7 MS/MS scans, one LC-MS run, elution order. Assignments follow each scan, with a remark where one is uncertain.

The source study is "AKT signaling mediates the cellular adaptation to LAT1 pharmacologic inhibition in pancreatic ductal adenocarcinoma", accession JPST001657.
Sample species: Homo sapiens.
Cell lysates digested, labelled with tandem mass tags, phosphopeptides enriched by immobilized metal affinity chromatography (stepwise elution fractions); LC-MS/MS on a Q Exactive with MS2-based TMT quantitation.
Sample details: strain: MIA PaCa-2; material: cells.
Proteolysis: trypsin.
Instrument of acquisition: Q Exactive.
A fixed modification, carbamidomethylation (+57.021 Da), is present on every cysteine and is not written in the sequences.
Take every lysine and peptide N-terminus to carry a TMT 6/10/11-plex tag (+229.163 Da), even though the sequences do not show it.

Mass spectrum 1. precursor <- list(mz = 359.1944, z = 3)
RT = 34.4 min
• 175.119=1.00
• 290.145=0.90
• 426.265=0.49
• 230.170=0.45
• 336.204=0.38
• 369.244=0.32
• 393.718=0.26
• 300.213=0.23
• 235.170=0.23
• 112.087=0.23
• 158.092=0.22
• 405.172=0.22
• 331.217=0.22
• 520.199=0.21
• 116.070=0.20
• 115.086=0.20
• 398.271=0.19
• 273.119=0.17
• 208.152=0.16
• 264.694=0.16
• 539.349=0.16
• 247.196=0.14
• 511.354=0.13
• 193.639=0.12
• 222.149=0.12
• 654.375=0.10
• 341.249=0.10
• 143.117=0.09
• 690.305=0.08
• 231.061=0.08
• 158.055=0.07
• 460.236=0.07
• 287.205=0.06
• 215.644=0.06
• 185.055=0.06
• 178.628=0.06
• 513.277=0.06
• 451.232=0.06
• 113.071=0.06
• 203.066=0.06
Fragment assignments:
mz,ion
175.119,y1
290.145,y2
405.172,y3
520.199,y4
690.305,y6
193.639,b1++
222.149,b2++
336.204,b4++
393.718,b5++
451.232,b6++
158.092,y1-NH3
273.119,y2-NH3
426.265,b2-NH3
539.349,b3-NH3
654.375,b4-NH3
203.066,internal-DD-CO
231.061,internal-DD
112.087,imm R-NH3
230.170,intact tag
Top candidate: RGLDDDR
Confidence in the match: 99%

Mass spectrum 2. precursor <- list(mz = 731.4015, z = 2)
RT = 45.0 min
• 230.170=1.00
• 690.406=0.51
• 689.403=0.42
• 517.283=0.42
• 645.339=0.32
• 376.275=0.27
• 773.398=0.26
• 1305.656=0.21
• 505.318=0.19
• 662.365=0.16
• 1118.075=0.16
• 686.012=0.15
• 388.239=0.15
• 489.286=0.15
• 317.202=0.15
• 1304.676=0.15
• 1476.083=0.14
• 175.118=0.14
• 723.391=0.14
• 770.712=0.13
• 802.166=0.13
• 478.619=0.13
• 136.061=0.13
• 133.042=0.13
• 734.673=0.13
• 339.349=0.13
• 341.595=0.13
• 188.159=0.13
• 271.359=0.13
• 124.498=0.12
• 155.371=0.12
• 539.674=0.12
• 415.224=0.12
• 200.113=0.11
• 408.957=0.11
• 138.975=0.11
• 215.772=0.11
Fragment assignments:
mz,ion
376.275,y1
505.318,y2
689.403,y4
317.202,b1
388.239,b2
517.283,b3
645.339,b4
773.398,b5
489.286,a3
230.170,intact tag
Top candidate: SAEQQPSEK
Confidence in the match: 99%

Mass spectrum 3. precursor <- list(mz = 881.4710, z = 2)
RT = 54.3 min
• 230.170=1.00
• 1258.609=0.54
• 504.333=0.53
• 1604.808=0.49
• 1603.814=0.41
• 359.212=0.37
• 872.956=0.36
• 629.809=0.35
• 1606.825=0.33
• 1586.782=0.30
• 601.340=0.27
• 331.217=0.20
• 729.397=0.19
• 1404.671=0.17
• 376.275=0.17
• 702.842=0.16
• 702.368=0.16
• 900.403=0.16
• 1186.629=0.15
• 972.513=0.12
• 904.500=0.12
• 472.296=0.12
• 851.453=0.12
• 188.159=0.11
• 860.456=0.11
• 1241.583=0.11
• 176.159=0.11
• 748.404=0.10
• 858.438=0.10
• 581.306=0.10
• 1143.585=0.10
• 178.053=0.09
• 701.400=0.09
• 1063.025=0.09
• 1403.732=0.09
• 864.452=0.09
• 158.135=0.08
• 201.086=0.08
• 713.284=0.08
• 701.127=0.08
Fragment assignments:
mz,ion
376.275,y1
504.333,y2
748.404,y4
904.500,y5
581.306,y7++
1403.732,y9
702.368,y9++
359.212,b1
472.296,b2
601.340,b3
729.397,b4
858.438,b5
1143.585,b7
1258.609,b8
629.809,b8++
1241.583,b8-NH3
331.217,a1
701.400,a4
872.956,precursor-NH3++
230.170,intact tag
Top candidate: ELEQEREDQK
Confidence in the match: 99%

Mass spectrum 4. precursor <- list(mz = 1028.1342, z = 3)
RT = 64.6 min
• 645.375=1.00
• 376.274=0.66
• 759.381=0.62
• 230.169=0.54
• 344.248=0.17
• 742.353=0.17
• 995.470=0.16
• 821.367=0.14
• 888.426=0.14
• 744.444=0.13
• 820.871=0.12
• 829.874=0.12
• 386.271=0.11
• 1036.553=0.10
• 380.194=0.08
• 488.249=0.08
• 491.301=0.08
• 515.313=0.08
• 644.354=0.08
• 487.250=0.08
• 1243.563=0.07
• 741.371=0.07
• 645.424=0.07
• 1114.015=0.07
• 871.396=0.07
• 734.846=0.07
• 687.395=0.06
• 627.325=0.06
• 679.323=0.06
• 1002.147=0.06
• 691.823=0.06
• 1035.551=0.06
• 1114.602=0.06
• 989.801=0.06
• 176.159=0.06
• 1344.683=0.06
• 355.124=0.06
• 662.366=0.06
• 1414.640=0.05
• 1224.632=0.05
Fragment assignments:
mz,ion
376.274,y1
491.301,y2
645.375,y4
744.444,y5
1344.683,y11
386.271,b1
515.313,b2
644.354,b3
759.381,b4
380.194,b4++
888.426,b5
1243.563,b8
627.325,b3-NH3
741.371,b4-H2O
742.353,b4-NH3
871.396,b5-NH3
691.823,b9-NH3++
734.846,b10-H3PO4++
820.871,b12-H3PO4++
995.470,precursor-H3PO4+++
230.169,intact tag
821.367,b12-H3PO4++ isotope
Top candidate: REEDEPEERS[Phospho]GDETPGSEVPGDK
Confidence in the match: 85%
Alternatives: REEDEPEERSGDET[Phospho]PGSEVPGDK [10%]
The peaks do not settle the modification site.

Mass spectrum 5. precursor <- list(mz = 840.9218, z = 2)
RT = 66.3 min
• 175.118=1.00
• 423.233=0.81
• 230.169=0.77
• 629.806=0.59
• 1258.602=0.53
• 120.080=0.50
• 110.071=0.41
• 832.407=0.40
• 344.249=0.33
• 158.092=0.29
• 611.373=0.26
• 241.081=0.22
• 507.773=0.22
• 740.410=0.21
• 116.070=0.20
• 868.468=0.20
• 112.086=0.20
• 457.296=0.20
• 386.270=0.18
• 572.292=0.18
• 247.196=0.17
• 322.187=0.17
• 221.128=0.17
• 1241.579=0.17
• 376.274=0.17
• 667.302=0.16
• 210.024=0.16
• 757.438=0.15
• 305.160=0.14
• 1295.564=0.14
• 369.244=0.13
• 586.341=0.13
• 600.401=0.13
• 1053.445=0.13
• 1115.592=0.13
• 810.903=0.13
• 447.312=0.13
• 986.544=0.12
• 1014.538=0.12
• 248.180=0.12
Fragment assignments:
mz,ion
175.118,y1
322.187,y2
423.233,y3
667.302,y5
1053.445,y8
1295.564,y10
386.270,b1
757.438,b4
1014.538,b6
507.773,b6++
572.292,b7++
1258.602,b8
629.806,b8++
158.092,y1-NH3
305.160,y2-NH3
611.373,b3-NH3
740.410,b4-NH3
868.468,b5-NH3
1241.579,b8-NH3
600.401,a3
986.544,a6
832.407,precursor-NH3++
112.086,imm R-NH3
120.080,imm F
230.169,intact tag
Top candidate: RLEEQEEDTFR
Confidence in the match: 99%

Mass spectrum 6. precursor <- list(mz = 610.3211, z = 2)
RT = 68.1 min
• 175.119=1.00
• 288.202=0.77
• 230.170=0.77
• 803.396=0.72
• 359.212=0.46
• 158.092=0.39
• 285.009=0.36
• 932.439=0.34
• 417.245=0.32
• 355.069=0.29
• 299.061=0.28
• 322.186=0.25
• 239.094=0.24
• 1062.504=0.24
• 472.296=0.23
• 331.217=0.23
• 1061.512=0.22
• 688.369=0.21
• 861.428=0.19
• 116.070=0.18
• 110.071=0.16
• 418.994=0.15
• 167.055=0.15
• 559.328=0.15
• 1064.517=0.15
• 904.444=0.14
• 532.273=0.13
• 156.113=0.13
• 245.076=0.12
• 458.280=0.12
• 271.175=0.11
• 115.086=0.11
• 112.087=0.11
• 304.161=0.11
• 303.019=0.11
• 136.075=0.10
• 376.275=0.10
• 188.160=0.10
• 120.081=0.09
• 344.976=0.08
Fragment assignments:
mz,ion
175.119,y1
288.202,y2
417.245,y3
532.273,y4
861.428,y7
359.212,b1
472.296,b2
559.328,b3
688.369,b4
803.396,b5
932.439,b6
158.092,y1-NH3
271.175,y2-NH3
331.217,a1
904.444,a6
245.076,internal-ED
112.087,imm R-NH3
230.170,intact tag
Top candidate: ELSEDEIR
Confidence in the match: 99%

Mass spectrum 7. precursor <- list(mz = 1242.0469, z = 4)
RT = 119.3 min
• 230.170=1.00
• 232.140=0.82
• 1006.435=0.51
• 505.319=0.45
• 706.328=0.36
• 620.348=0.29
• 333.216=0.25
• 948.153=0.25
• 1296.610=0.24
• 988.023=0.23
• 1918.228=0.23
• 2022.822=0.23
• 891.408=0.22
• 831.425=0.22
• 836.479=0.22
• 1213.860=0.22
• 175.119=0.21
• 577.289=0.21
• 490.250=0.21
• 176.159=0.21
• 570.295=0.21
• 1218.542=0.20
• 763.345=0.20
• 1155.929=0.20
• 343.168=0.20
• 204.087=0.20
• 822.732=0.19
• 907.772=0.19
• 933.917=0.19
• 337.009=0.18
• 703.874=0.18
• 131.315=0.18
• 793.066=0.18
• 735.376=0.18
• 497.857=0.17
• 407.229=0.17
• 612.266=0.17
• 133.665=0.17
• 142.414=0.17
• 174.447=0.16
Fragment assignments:
mz,ion
505.319,y2
620.348,y3
735.376,y4
490.250,b2
577.289,b3
706.328,b4
763.345,b5
891.408,b7
1006.435,b8
836.479,y10-NH3++
333.216,a1
230.170,intact tag
Top candidate: MESEGGADDS[Phospho]AEEGDLLDDDDNEDRGDDQLELIKDDEK
Confidence in the match: 60%